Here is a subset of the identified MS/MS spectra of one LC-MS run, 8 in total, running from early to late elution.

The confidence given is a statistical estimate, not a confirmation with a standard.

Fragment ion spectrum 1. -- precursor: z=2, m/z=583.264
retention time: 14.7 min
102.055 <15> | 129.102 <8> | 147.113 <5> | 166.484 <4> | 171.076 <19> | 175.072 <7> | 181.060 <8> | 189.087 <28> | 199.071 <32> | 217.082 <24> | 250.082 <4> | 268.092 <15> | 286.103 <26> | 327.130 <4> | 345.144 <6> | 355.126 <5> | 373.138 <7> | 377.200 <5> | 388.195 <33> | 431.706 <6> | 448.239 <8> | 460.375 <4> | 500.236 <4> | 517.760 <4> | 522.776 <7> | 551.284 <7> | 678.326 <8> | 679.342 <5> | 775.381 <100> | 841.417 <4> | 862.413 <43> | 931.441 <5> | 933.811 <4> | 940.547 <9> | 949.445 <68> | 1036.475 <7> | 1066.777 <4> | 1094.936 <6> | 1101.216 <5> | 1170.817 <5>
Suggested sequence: [+42.0106]-SSSSPTEATEK
Match confidence: high, 99%
Monoisotopic mass: 1164.5146 Da; Cleavages seen: 8 of 10; Protein match: C-type mannose receptor 2 (MRC2, Q9UBG0)
Annotation:
* 775.381 = y7+
* 949.445 = y9+
* 862.413 = y8+
* 388.195 = y7++
* 199.071 = b2-H2O+
* 189.087 = a2+
* 286.103 = b3-H2O+
* 217.082 = b2+
* 102.055 = a1+
* 678.326 = y6+
* 448.239 = y4+
* 129.102 = y1-H2O+
* 1036.475 = y10+
* 175.072 = internal-SS
* 373.138 = b4-H2O+
* 431.706 = y8++
* 931.441 = y9-H2O+
* 377.200 = y3+
* 147.113 = y1+
* 500.236 = internal-PTEAT

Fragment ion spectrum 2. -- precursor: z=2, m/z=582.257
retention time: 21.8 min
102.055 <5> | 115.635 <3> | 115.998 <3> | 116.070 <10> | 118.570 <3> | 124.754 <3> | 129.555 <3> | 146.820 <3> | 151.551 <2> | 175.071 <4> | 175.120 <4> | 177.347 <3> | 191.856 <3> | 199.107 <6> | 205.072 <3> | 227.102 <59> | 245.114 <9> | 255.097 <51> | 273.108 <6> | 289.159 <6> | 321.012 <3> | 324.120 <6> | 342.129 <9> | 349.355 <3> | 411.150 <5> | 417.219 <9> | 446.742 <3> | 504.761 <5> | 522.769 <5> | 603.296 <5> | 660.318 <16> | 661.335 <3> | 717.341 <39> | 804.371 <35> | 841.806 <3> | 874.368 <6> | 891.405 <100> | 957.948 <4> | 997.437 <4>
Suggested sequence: [+42.0106]-TESSGGWQNR
Match confidence: high, 99%
Monoisotopic mass: 1162.5003 Da; Cleavages seen: 8 of 9; Protein match: C-type mannose receptor 2 (MRC2, Q9UBG0)
Annotation:
* 891.405 = y8+
* 255.097 = b2-H2O+
* 717.341 = y6+
* 804.371 = y7+
* 660.318 = y5+
* 116.070 = a1+
* 417.219 = y3+
* 245.114 = a2+
* 342.129 = b3-H2O+
* 273.108 = b2+
* 874.368 = y8-NH3+
* 289.159 = y2+
* 102.055 = imm. E
* 603.296 = y4+
* 175.120 = y1+
* 175.071 = internal-SS

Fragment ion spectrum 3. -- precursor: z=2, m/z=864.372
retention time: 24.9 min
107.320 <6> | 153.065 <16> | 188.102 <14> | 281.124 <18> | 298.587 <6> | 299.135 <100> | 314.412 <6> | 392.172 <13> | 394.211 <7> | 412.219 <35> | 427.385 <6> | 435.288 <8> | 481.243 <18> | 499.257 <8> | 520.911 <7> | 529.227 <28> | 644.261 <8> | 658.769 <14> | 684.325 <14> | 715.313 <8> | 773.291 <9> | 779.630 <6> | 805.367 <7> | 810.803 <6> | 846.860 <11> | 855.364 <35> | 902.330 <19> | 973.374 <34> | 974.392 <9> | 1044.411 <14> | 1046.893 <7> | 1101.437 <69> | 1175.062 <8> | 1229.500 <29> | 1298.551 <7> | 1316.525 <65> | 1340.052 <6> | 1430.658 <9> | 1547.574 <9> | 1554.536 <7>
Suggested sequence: [+42.0106]-AGQLSQGAAEEDHGC[+57.0215]R
Match confidence: high, 99%
Monoisotopic mass: 1726.7329 Da; Cleavages seen: 11 of 15; Protein match: C-type mannose receptor 2 (MRC2, Q9UBG0)
Annotation:
* 299.135 = b3+
* 1101.437 = y10+
* 1316.525 = y12+
* 412.219 = b4+
* 855.364 = parent-H2O++
* 973.374 = y8+
* 1229.500 = y11+
* 529.227 = y4+
* 902.330 = y7+
* 281.124 = b3-H2O+
* 481.243 = b5-H2O+
* 153.065 = b2-H2O+
* 658.769 = y12++
* 1044.411 = y9+
* 684.325 = b7+
* 392.172 = y3+
* 773.291 = y6+
* 499.257 = b5+
* 644.261 = y5+
* 715.313 = y13++
* 394.211 = b4-H2O+

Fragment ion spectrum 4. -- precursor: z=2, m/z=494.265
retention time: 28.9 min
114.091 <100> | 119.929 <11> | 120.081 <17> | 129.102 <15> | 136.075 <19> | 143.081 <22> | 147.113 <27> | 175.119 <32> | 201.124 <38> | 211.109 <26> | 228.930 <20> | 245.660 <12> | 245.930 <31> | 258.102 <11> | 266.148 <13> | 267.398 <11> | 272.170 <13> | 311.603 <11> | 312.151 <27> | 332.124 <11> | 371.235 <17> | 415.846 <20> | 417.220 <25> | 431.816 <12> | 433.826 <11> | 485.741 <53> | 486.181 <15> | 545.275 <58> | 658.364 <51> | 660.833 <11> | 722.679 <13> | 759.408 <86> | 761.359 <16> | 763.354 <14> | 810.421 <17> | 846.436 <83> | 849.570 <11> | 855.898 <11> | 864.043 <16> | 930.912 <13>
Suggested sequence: [+42.0106]-VSTLQNQR
Match confidence: high, 99%
Monoisotopic mass: 986.5145 Da; Cleavages seen: 6 of 7; Protein match: Integrin alpha-M (ITGAM, P11215)
Annotation:
* 114.091 = a1+
* 759.408 = y6+
* 846.436 = y7+
* 545.275 = y4+
* 658.364 = y5+
* 201.124 = a2+
* 175.119 = y1+
* 312.151 = b3-H2O+
* 211.109 = b2-H2O+
* 417.220 = y3+

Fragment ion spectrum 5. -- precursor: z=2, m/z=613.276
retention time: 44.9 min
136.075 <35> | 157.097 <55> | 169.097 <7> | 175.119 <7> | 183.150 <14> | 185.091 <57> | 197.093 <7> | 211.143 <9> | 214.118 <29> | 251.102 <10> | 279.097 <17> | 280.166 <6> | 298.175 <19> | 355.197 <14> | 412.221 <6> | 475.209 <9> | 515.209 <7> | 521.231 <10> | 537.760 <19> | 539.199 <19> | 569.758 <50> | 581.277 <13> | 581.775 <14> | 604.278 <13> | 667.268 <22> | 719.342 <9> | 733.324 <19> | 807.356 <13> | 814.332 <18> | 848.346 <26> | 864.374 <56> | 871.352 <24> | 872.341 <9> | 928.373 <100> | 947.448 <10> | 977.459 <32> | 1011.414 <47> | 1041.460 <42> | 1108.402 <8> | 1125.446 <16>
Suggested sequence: SPLGGFQGC[+57.0215]M[+15.9949]R
Match confidence: high, 99%
Monoisotopic mass: 1224.5380 Da; Cleavages seen: 8 of 10; Protein match: Contactin-associated protein-like 4 (CNTNAP4, Q9C0A0)
Annotation:
* 928.373 = y8+
* 185.091 = b2+
* 864.374 = y8-CH4SO+
* 157.097 = a2+
* 569.758 = y10++
* 1041.460 = y9+
* 977.459 = y9-CH4SO+
* 871.352 = y7+
* 667.268 = y5+
* 298.175 = b3+
* 537.760 = y10-CH4SO++
* 539.199 = y4+
* 814.332 = y6+
* 183.150 = internal-PL-CO
* 581.775 = parent-CH4SO++ isotope
* 355.197 = b4+
* 807.356 = y7-CH4SO+
* 581.277 = parent-CH4SO++
* 521.231 = y9++
* 211.143 = internal-PL
* 475.209 = y4-CH4SO+
* 175.119 = y1+
* 280.166 = b3-H2O+
* 412.221 = b5+

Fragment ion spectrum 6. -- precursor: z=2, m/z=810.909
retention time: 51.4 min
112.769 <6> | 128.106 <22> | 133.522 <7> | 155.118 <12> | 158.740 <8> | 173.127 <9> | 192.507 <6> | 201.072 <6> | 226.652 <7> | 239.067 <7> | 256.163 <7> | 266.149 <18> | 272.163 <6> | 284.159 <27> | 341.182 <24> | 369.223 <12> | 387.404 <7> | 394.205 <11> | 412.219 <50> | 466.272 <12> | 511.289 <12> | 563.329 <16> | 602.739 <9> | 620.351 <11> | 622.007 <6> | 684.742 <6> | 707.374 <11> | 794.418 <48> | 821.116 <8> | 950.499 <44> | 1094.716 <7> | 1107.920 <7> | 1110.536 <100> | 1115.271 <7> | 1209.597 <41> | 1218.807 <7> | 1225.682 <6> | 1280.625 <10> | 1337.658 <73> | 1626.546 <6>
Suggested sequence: [+42.0106]-LQGAVC[+57.0215]GVSSGPPPPR
Match confidence: high, 99%
Monoisotopic mass: 1619.8090 Da; Cleavages seen: 11 of 15; Protein match: C-type mannose receptor 2 (MRC2, Q9UBG0)
Annotation:
* 1110.536 = y11+
* 1337.658 = y14+
* 412.219 = b4+
* 794.418 = y8+
* 950.499 = y10+
* 1209.597 = y12+
* 284.159 = b2+
* 341.182 = b3+
* 128.106 = a1+
* 266.149 = b2-H2O+
* 563.329 = y5+
* 369.223 = y3+
* 466.272 = y4+
* 511.289 = b5+
* 707.374 = y7+
* 394.205 = b4-H2O+
* 620.351 = y6+
* 1280.625 = y13+
* 256.163 = a2+

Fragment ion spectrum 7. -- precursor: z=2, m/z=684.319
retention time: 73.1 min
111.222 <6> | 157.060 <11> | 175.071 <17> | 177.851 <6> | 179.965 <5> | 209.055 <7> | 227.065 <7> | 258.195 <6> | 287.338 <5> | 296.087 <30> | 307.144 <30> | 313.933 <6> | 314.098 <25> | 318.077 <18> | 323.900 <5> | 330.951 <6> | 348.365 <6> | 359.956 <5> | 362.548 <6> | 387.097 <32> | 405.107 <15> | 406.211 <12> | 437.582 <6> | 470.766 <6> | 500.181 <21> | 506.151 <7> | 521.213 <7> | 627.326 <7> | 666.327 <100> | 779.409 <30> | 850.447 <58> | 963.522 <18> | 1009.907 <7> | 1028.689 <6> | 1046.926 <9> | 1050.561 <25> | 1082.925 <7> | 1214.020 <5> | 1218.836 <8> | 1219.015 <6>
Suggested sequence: [+42.0106]-DC[+57.0215]SIALPYVC[+57.0215]K
Match confidence: high, 99%
Monoisotopic mass: 1366.6261 Da; Cleavages seen: 7 of 10; Protein match: C-type mannose receptor 2 (MRC2, Q9UBG0)
Annotation:
* 666.327 = y5+
* 850.447 = y7+
* 387.097 = b3-H2O+
* 779.409 = y6+
* 307.144 = y2+
* 1050.561 = y9+
* 500.181 = b4-H2O+
* 318.077 = b2+
* 963.522 = y8+
* 405.107 = b3+
* 406.211 = y3+

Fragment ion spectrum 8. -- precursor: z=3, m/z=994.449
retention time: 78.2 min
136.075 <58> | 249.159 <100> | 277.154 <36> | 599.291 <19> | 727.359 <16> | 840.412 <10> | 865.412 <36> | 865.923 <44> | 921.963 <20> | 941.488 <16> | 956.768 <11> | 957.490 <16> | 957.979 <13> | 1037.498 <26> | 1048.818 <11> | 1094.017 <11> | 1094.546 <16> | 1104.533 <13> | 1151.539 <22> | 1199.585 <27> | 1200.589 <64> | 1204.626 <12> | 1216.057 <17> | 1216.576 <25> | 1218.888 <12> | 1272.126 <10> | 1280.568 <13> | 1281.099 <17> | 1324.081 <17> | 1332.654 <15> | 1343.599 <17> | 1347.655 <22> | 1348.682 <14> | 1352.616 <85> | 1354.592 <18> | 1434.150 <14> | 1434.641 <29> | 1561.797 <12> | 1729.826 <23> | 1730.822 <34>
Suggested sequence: IYGSEEDLC[+57.0215]ALPYHEVYTIQGNSHGK via the M+1 peak
Match confidence: fairly high, 90%
Monoisotopic mass: 2979.3709 Da; Cleavages seen: 15 of 25; Protein match: C-type mannose receptor 2 (MRC2, Q9UBG0)
Annotation:
* 249.159 = a2+
* 1352.616 = y24++
* 136.075 = imm. Y
* 865.412 = y15++
* 277.154 = b2+
* 1730.822 = y15+ isotope
* 1434.641 = y25++ isotope
* 1037.498 = y18++
* 1729.826 = y15+
* 1151.539 = y20++
* 921.963 = y16++
* 599.291 = y6+
* 1343.599 = y24-H2O++
* 1216.057 = y21++
* 957.490 = y17++
* 727.359 = y7+
* 941.488 = y9+
* 1332.654 = y12+
* 1434.150 = y25++
* 1280.568 = y22++
* 1104.533 = y10+
* 1094.017 = y19++

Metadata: The sample material stems from Homo sapiens. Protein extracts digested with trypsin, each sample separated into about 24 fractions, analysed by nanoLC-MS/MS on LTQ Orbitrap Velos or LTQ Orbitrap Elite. The sample was digested using trypsin. Method used for fragmentation: HCD.